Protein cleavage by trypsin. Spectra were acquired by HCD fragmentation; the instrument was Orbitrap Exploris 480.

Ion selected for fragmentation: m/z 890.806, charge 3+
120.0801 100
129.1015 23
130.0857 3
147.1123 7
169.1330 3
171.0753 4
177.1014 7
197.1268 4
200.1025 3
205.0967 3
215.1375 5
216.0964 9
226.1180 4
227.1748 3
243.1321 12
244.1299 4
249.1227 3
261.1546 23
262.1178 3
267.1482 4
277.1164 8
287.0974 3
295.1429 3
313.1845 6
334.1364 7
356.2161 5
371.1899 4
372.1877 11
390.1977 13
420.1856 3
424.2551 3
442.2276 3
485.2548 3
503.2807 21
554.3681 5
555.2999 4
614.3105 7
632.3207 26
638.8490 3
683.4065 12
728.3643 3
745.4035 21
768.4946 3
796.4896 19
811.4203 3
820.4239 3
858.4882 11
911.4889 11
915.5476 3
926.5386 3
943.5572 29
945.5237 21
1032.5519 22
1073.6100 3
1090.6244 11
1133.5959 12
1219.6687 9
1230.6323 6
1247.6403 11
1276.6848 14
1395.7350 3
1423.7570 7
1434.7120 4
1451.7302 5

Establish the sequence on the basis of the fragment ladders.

The precursor, m/z 890.806 with charge state 3+, has neutral mass 2669.396 Da.

Here is the y series, read from the C-terminus and starting from water plus a proton (19.018):
y1 147.1123: +128.0945 = K
y2 261.1546: +114.0423 = N
y3 390.1977: +129.0431 = E
y4 503.2807: +113.0830 = L/I
y5 632.3207: +129.0400 = E
y6 745.4035: +113.0828 = L/I
y7 858.4882: +113.0847 = L/I
y8 945.5237: +87.0355 = S
y9 1032.5519: +87.0282 = S
y10 1133.5959: +101.0440 = T
y11 1247.6403: +114.0444 = N
y13 1451.7302: +204.0899 = tentatively F + G, order unknown
The last y ion falls 1218.67 short of MH+, which corresponds to a gap (residues unknown)

b series, reading in from the N-terminus, initial value a proton (1.007):
b? 554.3681: +553.3608 = a gap (residues unknown)
b? 683.4065: +129.0384 = E
b? 796.4896: +113.0831 = L/I
b? 943.5572: +147.0676 = F
b? 1090.6244: +147.0672 = F
b? 1219.6687: +129.0443 = E
b? 1276.6848: +57.0161 = G
b? 1423.7570: +147.0722 = F

Putting the steps together: <553.3608>ELFFEGFNTSSLLELENK. This is not a full sequence. L = Leu or Ile.

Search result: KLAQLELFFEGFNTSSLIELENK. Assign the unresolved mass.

553.3608: KLAQL, 553.359 by calculation
Its calculated mass is 2669.395 Da, and the precursor gives 2669.396.

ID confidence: highly likely
What each peak is:
* 120.0801 = imm. F
* 129.1015 = y1-H2O
* 130.0857 = y1-NH3
* 147.1123 = y1
* 177.1014 = internal GF-CO
* 200.1025 = internal AQ
* 205.0967 = internal GF
* 215.1375 = internal LE-CO
* 216.0964 = internal NT
* 227.1748 = internal LI
* 243.1321 = internal LE
* 244.1299 = y2-NH3
* 249.1227 = internal FE-CO
* 261.1546 = y2
* 262.1178 = internal FN
* 267.1482 = internal FF-CO
* 277.1164 = internal FE
* 295.1429 = internal FF
* 313.1845 = internal LAQ
* 334.1364 = internal FEG
* 356.2161 = internal LEL
* 371.1899 = internal QLE
* 372.1877 = y3-H2O
* 390.1977 = y3
* 420.1856 = internal GFNT
* 424.2551 = b4-NH3
* 442.2276 = internal AQLE
* 485.2548 = internal IELE
* 503.2807 = y4
* 554.3681 = b5
* 614.3105 = y5-H2O
* 632.3207 = y5
* 638.8490 = b11++
* 683.4065 = b6
* 745.4035 = y6
* 768.4946 = a7
* 796.4896 = b7
* 811.4203 = b14-NH3++
* 858.4882 = y7
* 926.5386 = b8-NH3
* 943.5572 = b8
* 945.5237 = y8
* 1032.5519 = y9
* 1090.6244 = b9
* 1133.5959 = y10
* 1219.6687 = b10
* 1247.6403 = y11
* 1276.6848 = b11
* 1423.7570 = b12
* 1434.7120 = y13-NH3
* 1451.7302 = y13